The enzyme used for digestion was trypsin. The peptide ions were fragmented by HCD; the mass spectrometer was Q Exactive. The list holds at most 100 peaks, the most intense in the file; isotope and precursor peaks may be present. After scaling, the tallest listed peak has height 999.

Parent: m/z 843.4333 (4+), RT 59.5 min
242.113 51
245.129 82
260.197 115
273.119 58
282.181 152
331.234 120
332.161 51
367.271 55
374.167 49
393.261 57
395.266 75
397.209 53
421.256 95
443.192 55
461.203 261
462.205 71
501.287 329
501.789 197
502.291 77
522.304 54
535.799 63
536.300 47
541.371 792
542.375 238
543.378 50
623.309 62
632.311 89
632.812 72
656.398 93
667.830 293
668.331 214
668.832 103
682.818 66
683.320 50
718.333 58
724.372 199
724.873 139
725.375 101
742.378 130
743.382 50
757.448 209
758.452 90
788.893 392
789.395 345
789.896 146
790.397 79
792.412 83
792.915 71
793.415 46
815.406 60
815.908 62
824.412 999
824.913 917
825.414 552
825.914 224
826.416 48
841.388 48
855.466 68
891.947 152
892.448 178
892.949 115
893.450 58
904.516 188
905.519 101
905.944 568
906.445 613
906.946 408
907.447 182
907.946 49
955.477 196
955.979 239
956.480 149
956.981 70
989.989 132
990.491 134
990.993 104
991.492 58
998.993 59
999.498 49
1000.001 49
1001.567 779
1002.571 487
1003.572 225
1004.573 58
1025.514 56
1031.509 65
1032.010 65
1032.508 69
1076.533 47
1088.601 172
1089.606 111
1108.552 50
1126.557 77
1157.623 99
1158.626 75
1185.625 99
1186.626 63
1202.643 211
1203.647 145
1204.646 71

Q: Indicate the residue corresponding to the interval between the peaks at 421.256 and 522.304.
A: It works out to 101.048, which fits threonine (T) (residue mass 101.048).

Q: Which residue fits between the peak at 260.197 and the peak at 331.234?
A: The interval measures 71.037 and matches alanine (A), residue mass 71.037.

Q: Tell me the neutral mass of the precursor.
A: With 1.00728 as the proton mass, (m/z − 1.00728) × 4 = 3369.704 Da.

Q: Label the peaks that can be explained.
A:
ion	m/z
y2 +IK	260.197
y3 +A	331.234
y5 +PL	541.371
y6 +D	656.398
y7 +T	757.448
y8 +F	904.516
y9 +P	1001.567
y9++	501.287
y10 +S	1088.601
y11 +N	1202.643
y30++++	790.397
b4	421.256
b5 +T	522.304
b8 +GM[+15.9949]D	841.388
b10 +AL	1025.514
b11 +T	1126.557
b12++ +H	632.311
b13++ +A	667.830
b14++ +I	724.372
b15++ +E	788.893
b16++ +A	824.412
b17++ +Y	905.944
b18++ +V	955.477
b19++ +S	998.993
y10-H2O++	535.799
y11-NH3	1185.625
b11-H2O	1108.552
b12-H2O++	623.309
b16-H2O++	815.406
b19-H2O++	989.989
a4	393.261
int. PF	245.129
int. ANS	273.119
int. PLA	282.181
int. SPF	332.161
int. STAN	374.167
int. PLAI	395.266
int. DPLA	397.209
int. PFTD	461.203
int. PFTD isotope	462.205
y9++ isotope	501.789
y9++ 2nd isotope	502.291
y10-H2O++ isotope	536.300
y5 isotope	542.375
y5 2nd isotope	543.378
b12++ isotope	632.812
b13++ isotope	668.331
b13++ 2nd isotope	668.832
b14++ isotope	724.873
b14++ 2nd isotope	725.375
y7 isotope	758.452
b15++ isotope	789.395
b15++ 2nd isotope	789.896
b16-H2O++ isotope	815.908
b16++ isotope	824.913
b16++ 2nd isotope	825.414
b16++ 3rd isotope	825.914
y8 isotope	905.519
b17++ isotope	906.445
b17++ 2nd isotope	906.946
b17++ 3rd isotope	907.447
b18++ isotope	955.979
b18++ 2nd isotope	956.480
b18++ 3rd isotope	956.981
b19-H2O++ isotope	990.491
b19-H2O++ 2nd isotope	990.993
b19-H2O++ 3rd isotope	991.492
b19++ isotope	999.498
b19++ 2nd isotope	1000.001
y9 isotope	1002.571
y9 2nd isotope	1003.572
y9 3rd isotope	1004.573
y10 isotope	1089.606
y11-NH3 isotope	1186.626
y11 isotope	1203.647
y11 2nd isotope	1204.646

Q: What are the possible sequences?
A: LVAHTGM[+15.9949]DALTHAIEAYVSTANSPFTDPLAIK
Confidence in the match: 99%